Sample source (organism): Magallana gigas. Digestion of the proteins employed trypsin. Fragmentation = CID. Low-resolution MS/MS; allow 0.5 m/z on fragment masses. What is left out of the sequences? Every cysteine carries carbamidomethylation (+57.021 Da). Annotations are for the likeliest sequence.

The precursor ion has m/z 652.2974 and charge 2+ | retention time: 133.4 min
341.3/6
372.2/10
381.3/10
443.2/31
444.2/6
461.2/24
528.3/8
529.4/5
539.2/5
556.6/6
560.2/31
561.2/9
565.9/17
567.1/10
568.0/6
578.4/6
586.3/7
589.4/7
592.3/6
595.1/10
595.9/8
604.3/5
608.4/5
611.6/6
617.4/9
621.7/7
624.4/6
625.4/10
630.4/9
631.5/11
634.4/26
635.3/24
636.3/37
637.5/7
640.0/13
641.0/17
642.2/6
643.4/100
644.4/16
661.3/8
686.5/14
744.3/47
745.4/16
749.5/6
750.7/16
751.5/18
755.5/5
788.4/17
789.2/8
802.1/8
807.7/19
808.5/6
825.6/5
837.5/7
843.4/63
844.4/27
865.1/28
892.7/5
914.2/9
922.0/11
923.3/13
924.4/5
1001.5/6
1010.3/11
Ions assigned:
  372.2 b3-H2O
  381.3 y3
  443.2 b4-H2O
  444.2 b4-H2O isotope
  461.2 b4
  528.3 y4
  560.2 b5
  561.2 b5 isotope
  565.9 y10++
  661.3 b6
  744.3 y6
  745.4 y6 isotope
  843.4 y7
  844.4 y7 isotope
  914.2 y8
  923.3 b8
  924.4 b8 isotope
  1001.5 y9
  1010.3 b9
Top hit: [+42.0106]-MESAVTDFSFK
Probability: 0.99
Monoisotopic mass: 1302.5802 Da
Mass error: +0.0 ppm
Intensity explained: 38%
Bonds covered: 9 of 10
Measured neutral mass: 1302.580 Da
Order taken from the database: F10-K11